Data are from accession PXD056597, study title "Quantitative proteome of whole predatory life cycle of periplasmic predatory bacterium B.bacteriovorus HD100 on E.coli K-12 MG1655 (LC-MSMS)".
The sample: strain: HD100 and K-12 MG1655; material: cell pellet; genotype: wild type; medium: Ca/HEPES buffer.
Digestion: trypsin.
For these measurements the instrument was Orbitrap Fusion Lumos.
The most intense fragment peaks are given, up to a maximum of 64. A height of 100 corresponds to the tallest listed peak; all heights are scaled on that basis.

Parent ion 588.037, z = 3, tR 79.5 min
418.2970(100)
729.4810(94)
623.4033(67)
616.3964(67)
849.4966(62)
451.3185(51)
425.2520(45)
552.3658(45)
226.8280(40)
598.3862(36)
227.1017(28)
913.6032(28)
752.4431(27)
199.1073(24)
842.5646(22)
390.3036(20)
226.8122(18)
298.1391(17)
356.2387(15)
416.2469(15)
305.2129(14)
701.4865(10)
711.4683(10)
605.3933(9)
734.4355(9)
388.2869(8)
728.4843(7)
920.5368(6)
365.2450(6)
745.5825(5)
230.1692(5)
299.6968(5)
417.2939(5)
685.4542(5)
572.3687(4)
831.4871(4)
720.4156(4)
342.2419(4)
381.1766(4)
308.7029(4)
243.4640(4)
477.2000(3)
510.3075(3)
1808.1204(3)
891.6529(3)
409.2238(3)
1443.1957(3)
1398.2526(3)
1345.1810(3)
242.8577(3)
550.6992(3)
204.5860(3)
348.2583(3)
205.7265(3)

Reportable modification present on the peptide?
Yes. What should be reported: a TMTpro tag on the N-terminus and a TMTpro tag on K11.

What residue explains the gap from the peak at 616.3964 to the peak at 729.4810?
Measured gap 113.0846 versus residue mass 113.0841: a match to leucine or isoleucine (L/I).

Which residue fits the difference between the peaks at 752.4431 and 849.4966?
The peaks are 97.0535 apart, matching proline (P) with residue mass 97.0528.

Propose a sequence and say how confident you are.
[+304.2071]-IPTILAPEATK[+304.2071]
Estimated probability: 99%

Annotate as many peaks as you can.
199.1073 internal PT, 227.1017 internal PE, 298.1391 internal APE, 305.2129 intact tag, 390.3036 a1, 416.2469 y5-H2O(2+), 418.2970 b1, 425.2520 y5(2+), 451.3185 y1, 552.3658 y2, 598.3862 b3-H2O, 605.3933 y3-H2O, 616.3964 b3, 623.4033 y3, 701.4865 a4, 711.4683 b4-H2O, 729.4810 b4, 734.4355 y4-H2O, 752.4431 y4, 831.4871 y5-H2O, 842.5646 b5, 849.4966 y5, 913.6032 b6, 920.5368 y6

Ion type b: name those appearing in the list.
b1, b3, b4, b5 and b6.

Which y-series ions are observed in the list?
y1, y2, y3, y4, y5 and y6.

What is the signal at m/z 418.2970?
m/z 418.2970 is labelled b1, which refers to the first residue (I), charge 1+.